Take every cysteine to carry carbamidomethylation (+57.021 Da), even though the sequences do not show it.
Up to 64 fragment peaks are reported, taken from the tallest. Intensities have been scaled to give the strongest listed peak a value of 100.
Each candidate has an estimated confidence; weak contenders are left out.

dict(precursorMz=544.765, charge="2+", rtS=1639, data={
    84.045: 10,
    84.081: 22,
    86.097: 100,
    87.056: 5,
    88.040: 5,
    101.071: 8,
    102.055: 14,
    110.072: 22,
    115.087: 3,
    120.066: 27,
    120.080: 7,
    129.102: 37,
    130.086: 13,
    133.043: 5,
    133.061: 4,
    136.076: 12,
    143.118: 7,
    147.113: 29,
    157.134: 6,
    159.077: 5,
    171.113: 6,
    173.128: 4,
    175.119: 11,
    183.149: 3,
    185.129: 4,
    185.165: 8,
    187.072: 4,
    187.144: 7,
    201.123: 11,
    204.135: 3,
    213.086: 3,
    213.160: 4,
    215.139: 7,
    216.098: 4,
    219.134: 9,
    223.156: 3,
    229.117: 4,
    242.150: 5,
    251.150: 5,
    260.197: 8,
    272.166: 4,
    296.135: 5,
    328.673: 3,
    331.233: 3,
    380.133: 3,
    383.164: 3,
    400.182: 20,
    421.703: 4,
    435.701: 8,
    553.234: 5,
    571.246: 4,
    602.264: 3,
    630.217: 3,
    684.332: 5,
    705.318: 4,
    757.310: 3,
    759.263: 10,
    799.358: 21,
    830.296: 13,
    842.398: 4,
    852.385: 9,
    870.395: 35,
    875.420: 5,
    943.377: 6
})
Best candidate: TGHSSTLDAVT [near certain, 99%]
PTMs: none; Formula: C44H73N13O19; Matched intensity: 55%; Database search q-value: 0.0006; Source protein: Ankyrin repeat protein 1 (GL50803_0017060, A8B820); Taxon: Giardia intestinalis; Neutral mass: 1087.515 Da; Residues whose order the peaks leave open: T1-G2, S5-T6
Annotation:
| m/z | ion |
|---|---|
| 86.097 | immonium L/I |
| 870.395 | b(9)+ |
| 120.066 | y(1)+ |
| 110.072 | immonium H |
| 799.358 | b(8)+ |
| 400.182 | b(8)++ |
| 102.055 | y(1)-H2O+ |
| 201.123 | y(2)-H2O+ |
| 852.385 | b(9)-H2O+ |
| 219.134 | y(2)+ |
| 435.701 | b(9)++ |
| 143.118 | internal-AV-CO |
| 187.144 | internal-TL-CO |
| 215.139 | internal-TL |
| 171.113 | internal-AV |
| 159.077 | b(2)+ |
| 553.234 | b(6)-H2O+ |
| 296.135 | b(3)+ |
| 684.332 | b(7)+ |
| 88.040 | immonium D |
| 842.398 | a(9)+ |
| 571.246 | b(6)+ |
| 229.117 | internal-LD |
| 187.072 | internal-DA |
| 383.164 | b(4)+ |

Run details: Organism(s): Giardia lamblia ATCC 50803. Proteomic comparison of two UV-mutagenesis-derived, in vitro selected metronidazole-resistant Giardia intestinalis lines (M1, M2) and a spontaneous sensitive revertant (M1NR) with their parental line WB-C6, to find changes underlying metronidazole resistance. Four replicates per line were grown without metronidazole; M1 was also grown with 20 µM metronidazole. Conditions of this sample: material: trophozoite cells; medium: TYI-S-33; strain: WB-C6; genotype: parental, metronidazole sensitive. Enzyme used for proteolysis: trypsin. Instrument: Q Exactive Plus, HCD.